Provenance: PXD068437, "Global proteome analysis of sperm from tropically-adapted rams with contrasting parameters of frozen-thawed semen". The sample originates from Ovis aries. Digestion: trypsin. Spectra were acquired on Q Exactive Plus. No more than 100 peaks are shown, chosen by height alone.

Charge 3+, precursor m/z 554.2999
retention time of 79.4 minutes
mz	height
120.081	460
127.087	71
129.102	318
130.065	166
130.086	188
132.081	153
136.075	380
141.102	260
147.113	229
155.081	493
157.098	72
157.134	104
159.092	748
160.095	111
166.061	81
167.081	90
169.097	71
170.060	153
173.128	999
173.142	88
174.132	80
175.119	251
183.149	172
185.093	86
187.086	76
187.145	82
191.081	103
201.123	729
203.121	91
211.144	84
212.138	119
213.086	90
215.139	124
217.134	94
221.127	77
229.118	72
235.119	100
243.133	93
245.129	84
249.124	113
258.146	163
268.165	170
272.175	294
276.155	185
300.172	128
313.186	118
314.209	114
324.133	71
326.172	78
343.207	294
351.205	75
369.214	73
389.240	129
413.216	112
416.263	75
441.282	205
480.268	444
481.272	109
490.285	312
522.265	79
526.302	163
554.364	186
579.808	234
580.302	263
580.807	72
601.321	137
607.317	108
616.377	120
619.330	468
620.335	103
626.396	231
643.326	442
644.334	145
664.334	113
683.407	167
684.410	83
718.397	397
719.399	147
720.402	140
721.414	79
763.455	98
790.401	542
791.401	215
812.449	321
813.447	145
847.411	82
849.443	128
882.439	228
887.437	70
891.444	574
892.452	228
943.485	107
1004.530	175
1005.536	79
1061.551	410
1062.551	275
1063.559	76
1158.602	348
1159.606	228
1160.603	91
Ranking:
  KIQALEEMVETLEK, confident
PTMs: none
Elemental formula: C72H125N17O25S
Calculated monoisotopic mass: 1659.8753 Da
Cleavages seen: 9 of 13
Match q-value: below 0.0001
Order not fixed by the main ion series: K1-A4, L5-E6
Fragment ions: y1 = 147.113, y2 = 276.155, y3 = 389.240, y4 = 490.285, y5 = 619.330, y6 = 718.397, y7 = 849.443, b4 = 441.282, b6 = 683.407, b7 = 812.449, b8 = 943.485, y1-H2O = 129.102, y1-NH3 = 130.086, y2-H2O = 258.146, y5-H2O = 601.321, b4-H2O++ = 212.138, y5 isotope = 620.335, b6 isotope = 684.410, y6 isotope = 719.399, b7 isotope = 813.447